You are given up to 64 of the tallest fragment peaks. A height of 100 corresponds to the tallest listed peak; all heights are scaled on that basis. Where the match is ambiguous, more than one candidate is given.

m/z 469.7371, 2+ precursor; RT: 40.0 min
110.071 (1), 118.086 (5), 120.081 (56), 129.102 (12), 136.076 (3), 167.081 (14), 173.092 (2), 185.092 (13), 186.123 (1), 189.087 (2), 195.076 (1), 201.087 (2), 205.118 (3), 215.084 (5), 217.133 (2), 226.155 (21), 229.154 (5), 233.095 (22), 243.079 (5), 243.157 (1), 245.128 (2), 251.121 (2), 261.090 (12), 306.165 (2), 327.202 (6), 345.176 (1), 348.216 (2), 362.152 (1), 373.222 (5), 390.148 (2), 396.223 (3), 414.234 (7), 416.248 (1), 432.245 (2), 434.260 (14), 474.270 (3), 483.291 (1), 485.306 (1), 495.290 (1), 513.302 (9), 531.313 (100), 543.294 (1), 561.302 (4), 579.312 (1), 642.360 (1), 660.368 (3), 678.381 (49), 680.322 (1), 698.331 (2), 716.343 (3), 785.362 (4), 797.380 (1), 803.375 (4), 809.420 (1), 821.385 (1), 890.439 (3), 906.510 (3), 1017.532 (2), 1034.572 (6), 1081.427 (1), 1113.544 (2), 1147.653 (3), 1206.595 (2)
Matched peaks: 118.086 y1 +V, 205.118 y2 +S, 306.165 y3 +T, 434.260 y4 +K, 531.313 y5 +P, 678.381 y6 +F, 809.420 y7 +M, 261.090 b2 +EM, 821.385 b7, 416.248 y4-18, 513.302 y5-18, 660.368 y6-18, 243.079 b2-18, 390.148 b3-18, 716.343 b6-18, 803.375 b7-18, 233.095 a2, 189.087 int. TS, 217.133 int. FP-28, 226.155 int. PK, 245.128 int. FP, 327.202 int. PKT, 373.222 int. FPK, 414.234 int. PKTS, 474.270 int. FPKT, 120.081 imm F
Potential peptides:
1. EMFPKTSV [0.99]
Formula: C42H67N9O13S
Calculated mass: 937.4579 Da
Error: +1.9 ppm
Backbone bonds with an ion: 7 of 7
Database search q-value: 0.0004
Protein match: Zinc finger protein 217 (ZNF217, O75362)
Position in protein: 840-847
Neutral mass: 937.460 Da
Residues the ladder does not order: none

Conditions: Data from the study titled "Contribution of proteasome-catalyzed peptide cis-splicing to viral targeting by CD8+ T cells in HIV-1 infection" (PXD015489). The sample originates from Homo sapiens. The sample: strain: C8166; material: T cell line cells; treatment: uninfected; extract: HLA class I-bound peptides (W6/32 immunoprecipitation). No enzymatic digestion preceded the measurement of these peptides. MS/MS acquired on Orbitrap Fusion Lumos.